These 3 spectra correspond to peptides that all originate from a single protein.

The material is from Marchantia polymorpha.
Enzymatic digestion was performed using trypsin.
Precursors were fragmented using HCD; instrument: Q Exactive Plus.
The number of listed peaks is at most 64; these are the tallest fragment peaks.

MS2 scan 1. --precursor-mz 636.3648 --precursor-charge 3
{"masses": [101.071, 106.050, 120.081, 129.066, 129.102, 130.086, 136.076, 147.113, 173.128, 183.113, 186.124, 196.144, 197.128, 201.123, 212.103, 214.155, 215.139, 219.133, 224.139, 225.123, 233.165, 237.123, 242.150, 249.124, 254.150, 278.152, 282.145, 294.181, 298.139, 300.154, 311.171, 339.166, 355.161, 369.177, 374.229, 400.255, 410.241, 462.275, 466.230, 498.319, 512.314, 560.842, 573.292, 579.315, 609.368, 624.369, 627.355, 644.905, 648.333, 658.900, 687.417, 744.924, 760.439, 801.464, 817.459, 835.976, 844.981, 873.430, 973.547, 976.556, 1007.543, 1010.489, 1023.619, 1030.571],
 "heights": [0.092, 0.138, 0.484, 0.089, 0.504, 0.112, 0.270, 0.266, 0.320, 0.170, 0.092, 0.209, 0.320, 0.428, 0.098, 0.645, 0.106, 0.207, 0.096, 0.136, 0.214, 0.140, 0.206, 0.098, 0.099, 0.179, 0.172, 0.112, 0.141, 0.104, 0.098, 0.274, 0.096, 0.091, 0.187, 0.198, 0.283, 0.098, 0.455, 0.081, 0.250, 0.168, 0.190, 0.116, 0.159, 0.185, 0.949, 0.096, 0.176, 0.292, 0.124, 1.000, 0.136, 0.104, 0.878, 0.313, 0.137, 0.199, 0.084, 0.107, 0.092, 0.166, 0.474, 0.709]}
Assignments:
ion	m/z
y1	106.050
b2-NH3	183.113
y2-H2O	201.123
y2	219.133
PVG internal	254.150
PPV internal	294.181
PVGD internal	369.177
b4	400.255
PPVGD internal	466.230
b10++	512.314
b11++	560.842
y6-H2O	573.292
PPVGDI internal	579.315
b12++	609.368
PKPTSL internal	624.369
b13++	658.900
b14++	687.417
b15++	744.924
b16++	801.464
b17-H2O++	835.976
b17++	844.981
b10	1023.619
Proposed peptide: KASLPKPTSLPPVGDISLS - almost certain

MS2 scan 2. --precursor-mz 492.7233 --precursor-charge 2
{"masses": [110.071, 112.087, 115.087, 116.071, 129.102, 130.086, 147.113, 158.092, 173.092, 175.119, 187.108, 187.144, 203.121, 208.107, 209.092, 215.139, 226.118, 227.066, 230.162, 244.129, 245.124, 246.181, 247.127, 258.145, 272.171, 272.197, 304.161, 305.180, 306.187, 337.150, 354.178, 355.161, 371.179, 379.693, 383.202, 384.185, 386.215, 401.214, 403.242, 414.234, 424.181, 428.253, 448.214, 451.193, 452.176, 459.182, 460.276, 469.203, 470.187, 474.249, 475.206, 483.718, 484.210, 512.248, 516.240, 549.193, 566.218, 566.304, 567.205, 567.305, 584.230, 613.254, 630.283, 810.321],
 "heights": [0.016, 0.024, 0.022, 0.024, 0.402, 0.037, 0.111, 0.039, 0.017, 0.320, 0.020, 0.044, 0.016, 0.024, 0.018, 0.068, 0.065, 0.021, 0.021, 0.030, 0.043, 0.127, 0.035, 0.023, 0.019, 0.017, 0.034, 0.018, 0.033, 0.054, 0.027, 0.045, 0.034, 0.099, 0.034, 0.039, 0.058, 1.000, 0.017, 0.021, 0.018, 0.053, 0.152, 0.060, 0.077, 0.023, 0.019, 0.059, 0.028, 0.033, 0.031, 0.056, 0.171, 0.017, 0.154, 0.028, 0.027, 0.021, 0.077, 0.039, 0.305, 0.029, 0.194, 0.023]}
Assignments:
ion	m/z
imm(R-NH3)	112.087
y1-NH3	158.092
y1	175.119
b2	227.066
DK internal	244.129
y2	304.161
b3-H2O	337.150
b3	355.161
y6-NH3++	371.179
y6++	379.693
y3-H2O	383.202
y3-NH3	384.185
y3	401.214
b4-H2O	451.193
b4-NH3	452.176
b4	469.203
precursor-H2O++	483.718
precursor-NH3++	484.210
y4	516.240
b5-H2O	566.218
b5-NH3	567.205
b5	584.230
y5-NH3	613.254
y5	630.283
b7	810.321
Proposed peptide: (pyro)-QDKNDPER - almost certain

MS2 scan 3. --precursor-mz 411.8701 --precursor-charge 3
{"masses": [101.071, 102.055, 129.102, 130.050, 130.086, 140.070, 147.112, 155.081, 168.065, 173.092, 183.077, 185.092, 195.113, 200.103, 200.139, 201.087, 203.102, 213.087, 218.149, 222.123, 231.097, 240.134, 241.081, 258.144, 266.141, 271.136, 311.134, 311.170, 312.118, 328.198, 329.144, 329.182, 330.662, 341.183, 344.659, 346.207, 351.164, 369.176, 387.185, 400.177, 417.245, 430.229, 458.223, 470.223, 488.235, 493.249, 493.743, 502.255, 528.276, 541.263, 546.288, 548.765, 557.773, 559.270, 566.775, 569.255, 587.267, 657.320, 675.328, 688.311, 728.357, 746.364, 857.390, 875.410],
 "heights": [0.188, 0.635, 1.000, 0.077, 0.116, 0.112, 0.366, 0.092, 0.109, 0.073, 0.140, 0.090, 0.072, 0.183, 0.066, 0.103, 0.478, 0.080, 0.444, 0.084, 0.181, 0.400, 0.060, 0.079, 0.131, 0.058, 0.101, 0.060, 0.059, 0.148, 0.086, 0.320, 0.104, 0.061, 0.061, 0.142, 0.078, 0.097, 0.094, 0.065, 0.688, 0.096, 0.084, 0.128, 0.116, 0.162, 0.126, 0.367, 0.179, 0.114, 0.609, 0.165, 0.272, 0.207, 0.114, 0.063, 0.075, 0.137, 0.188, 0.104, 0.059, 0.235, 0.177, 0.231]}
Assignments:
ion	m/z
imm(Q)	101.071
imm(E)	102.055
y1-H2O	129.102
y1-NH3	130.086
y1	147.112
EA-CO internal	173.092
EA-H2O internal	183.077
AQ internal	200.103
y2-H2O	200.139
EA internal	201.087
a2	203.102
b2-H2O	213.087
y2	218.149
b2	231.097
EK-H2O internal	240.134
EK internal	258.144
b5-H2O++	271.136
EAQ-H2O internal	311.134
y3-H2O	328.198
EAQ internal	329.144
y3-NH3	329.182
b3-H2O	341.183
b6++	344.659
y3	346.207
EKE-H2O internal	369.176
EKE internal	387.185
b7-H2O++	400.177
y4	417.245
EKEA internal	458.223
b4-H2O	470.223
b4	488.235
y9-H2O++	493.249
y9-NH3++	493.743
y9++	502.255
y5-H2O	528.276
b5-H2O	541.263
y5	546.288
y10-H2O++	557.773
b5	559.270
y10++	566.775
y6-H2O	657.320
y6	675.328
b6	688.311
y7-H2O	728.357
y7	746.364
y8-H2O	857.390
y8	875.410
Proposed peptide: TEKEAEEAQAK - almost certain

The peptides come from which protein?
serine--tRNA ligase (AXG93_1842s1150, A0A176WFL7).

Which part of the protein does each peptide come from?
QDKNDPER (9-16), TEKEAEEAQAK (87-97), KASLPKPTSLPPVGDISLS (445-463).

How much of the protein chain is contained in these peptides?
38 of 463 residues, which is 8%.